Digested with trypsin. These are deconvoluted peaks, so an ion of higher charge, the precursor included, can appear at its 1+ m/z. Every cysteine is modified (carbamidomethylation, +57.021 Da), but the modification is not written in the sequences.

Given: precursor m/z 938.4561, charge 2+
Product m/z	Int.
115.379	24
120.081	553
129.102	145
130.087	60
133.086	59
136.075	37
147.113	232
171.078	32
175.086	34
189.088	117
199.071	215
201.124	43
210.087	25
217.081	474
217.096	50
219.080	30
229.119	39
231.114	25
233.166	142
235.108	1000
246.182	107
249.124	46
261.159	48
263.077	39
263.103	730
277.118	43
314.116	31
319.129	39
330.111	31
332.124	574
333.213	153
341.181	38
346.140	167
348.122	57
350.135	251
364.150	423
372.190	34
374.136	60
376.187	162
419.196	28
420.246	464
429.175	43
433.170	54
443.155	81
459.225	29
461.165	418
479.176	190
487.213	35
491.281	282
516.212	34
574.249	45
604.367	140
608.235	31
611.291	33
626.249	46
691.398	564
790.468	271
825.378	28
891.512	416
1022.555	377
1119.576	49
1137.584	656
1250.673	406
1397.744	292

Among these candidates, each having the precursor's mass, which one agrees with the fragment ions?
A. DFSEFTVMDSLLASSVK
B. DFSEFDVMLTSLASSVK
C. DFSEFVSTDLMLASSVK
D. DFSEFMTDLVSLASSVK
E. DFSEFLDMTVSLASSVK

Option E, DFSEFLDMTVSLASSVK.

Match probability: 99%
Fragment assignments: 235.108 a2; 263.103 b2; 1137.584 y11; 332.124 b3-H2O; 691.398 y7; 120.081 immonium F; 217.081 internal SE; 420.246 y4; 364.150 internal FSE; 461.165 b4-H2O; 891.512 y9; 1250.673 y12; 1022.555 y10; 1397.744 y13; 491.281 y5; 790.468 y8; 350.135 b3; 147.113 y1; 199.071 internal SE-H2O; 479.176 b4; 346.140 internal FSE-H2O; 376.187 internal FLD; 333.213 y3; 129.102 y1-H2O; 233.166 internal FL-CO; 604.367 y6; 189.088 internal SE-CO; 246.182 y2; 130.087 y1-NH3; 348.122 internal DMT; 1119.576 y11-H2O; 261.159 internal FL; 626.249 b5; 249.124 internal EF-CO; 201.124 internal TV; 277.118 internal EF; 229.119 internal LD; 330.111 internal DMT-H2O; 608.235 b5-H2O; 419.196 internal MTVS